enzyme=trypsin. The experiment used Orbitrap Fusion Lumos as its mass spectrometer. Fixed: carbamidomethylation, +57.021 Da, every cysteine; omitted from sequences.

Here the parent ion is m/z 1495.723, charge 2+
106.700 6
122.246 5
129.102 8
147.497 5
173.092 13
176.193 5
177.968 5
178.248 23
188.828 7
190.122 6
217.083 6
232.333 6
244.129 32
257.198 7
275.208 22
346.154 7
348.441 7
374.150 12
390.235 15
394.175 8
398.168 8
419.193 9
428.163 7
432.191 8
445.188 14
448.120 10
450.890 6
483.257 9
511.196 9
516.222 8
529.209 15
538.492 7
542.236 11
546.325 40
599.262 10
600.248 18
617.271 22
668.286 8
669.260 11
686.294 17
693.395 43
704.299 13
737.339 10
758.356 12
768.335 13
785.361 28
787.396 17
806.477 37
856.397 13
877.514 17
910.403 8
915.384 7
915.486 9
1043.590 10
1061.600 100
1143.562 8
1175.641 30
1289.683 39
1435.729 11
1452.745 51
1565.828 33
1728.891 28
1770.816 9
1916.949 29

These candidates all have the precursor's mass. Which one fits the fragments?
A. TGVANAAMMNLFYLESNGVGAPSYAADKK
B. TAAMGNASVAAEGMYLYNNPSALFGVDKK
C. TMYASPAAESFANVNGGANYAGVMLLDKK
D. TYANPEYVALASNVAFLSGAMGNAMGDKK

Result: B, TAAMGNASVAAEGMYLYNNPSALFGVDKK. Compare the matched b and y ions: 3 for A, 18 for B, 2 for C and 2 for D.

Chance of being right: 0.99
Labelled peaks:
ion	m/z
y2	275.208
y3	390.235
y5	546.325
y6	693.395
y7	806.477
y8	877.514
y10	1061.600
y11	1175.641
y12	1289.683
y13	1452.745
y14	1565.828
y15	1728.891
y17	1916.949
b2	173.092
b3	244.129
b5	432.191
b7	617.271
b8	704.299
y1-H2O	129.102
y2-H2O	257.198
y10-H2O	1043.590
y13-NH3	1435.729
b6-NH3	529.209
b7-H2O	599.262
b7-NH3	600.248
b8-H2O	686.294
b9-H2O	785.361
b10-H2O	856.397
internal AMGN	374.150
internal FGVD	419.193